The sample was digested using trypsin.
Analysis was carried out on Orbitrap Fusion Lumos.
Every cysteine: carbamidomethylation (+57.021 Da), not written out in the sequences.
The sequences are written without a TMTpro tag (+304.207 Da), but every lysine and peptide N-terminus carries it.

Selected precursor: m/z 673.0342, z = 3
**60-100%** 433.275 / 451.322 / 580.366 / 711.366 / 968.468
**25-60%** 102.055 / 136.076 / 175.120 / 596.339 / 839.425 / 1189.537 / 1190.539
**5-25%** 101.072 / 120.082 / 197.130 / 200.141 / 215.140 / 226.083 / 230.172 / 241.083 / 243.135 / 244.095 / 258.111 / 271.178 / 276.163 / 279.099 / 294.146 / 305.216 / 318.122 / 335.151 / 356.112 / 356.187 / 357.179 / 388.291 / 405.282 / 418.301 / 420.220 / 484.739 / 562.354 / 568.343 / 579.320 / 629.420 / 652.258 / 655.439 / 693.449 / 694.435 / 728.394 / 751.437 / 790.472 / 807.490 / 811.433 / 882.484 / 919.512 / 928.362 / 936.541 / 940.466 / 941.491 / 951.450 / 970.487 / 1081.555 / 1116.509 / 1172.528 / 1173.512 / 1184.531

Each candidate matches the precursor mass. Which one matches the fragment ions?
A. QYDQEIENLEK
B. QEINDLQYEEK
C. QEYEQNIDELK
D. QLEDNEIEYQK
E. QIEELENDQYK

Option: A; peptide: QYDQEIENLEK. Count of matched b and y ions: 11 for A, 4 for B, 4 for C, 2 for D and 2 for E.

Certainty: 99%
Ions assigned:
968.468  b5
711.366  b3
433.275  b1
451.322  y1
580.366  y2
839.425  b4
596.339  b2
102.055  E immonium
136.076  Y immonium
305.216  whole tag
562.354  y2-H2O
279.099  int YD
244.095  int DQ
693.449  y3
101.072  Q immonium
215.140  int EI-CO
807.490  y4
258.111  int QE
243.135  int EI
568.343  a2
811.433  a4
919.512  y5-NH3
936.541  y5
951.450  b5-NH3
1081.555  b6
357.179  int IEN
405.282  a1
790.472  y4-NH3